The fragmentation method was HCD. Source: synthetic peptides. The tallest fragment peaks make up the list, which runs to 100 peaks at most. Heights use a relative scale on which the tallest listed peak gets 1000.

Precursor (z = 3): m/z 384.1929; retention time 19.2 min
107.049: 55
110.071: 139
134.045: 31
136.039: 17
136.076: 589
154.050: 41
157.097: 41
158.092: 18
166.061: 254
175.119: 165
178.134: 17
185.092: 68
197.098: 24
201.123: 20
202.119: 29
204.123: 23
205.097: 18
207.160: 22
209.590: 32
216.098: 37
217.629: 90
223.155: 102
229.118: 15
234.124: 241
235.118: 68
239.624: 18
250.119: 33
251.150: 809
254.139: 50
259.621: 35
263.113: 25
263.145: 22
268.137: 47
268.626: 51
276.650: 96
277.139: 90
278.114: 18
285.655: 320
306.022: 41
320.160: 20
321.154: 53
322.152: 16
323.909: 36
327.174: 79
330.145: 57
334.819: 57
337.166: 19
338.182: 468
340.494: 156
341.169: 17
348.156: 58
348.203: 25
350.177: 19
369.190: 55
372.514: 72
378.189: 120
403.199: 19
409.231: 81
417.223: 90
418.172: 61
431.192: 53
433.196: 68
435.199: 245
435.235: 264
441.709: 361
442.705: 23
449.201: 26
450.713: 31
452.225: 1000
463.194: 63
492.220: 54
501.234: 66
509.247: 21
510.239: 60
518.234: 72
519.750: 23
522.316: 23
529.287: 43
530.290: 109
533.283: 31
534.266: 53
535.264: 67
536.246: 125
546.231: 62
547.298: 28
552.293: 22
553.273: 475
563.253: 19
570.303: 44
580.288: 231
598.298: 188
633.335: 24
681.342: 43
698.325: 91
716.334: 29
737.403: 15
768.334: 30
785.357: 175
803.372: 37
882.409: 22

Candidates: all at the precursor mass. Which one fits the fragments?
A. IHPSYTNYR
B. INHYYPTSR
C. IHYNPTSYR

A (IHPSYTNYR). b and y ions matched in the spectrum: 13 for A, 1 for B and 4 for C.

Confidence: 0.99
Fragment ions:
175.119 → y1
338.182 → y2
452.225 → y3
553.273 → y4
277.139 → y4^2
716.334 → y5
803.372 → y6
450.713 → y7^2
251.150 → b2
348.203 → b3
435.235 → b4
598.298 → b5
350.177 → b6^2
158.092 → y1-17
321.154 → y2-17
435.199 → y3-17
535.264 → y4-18
536.246 → y4-17
268.137 → y4-18^2
268.626 → y4-17^2
698.325 → y5-18
785.357 → y6-18
882.409 → y7-18
441.709 → y7-18^2
510.239 → y8-18^2
417.223 → b4-18
580.288 → b5-18
681.342 → b6-18
341.169 → b6-18^2
223.155 → a2
570.303 → a5
378.189 → prec-18^3
157.097 → int. PS-28
185.092 → int. PS
216.098 → int. TN
235.118 → int. HP
250.119 → int. NY-28
278.114 → int. NY
322.152 → int. HPS
330.145 → int. PSY-18
348.156 → int. PSY
449.201 → int. PSYT
110.071 → imm(H)
136.076 → imm(Y)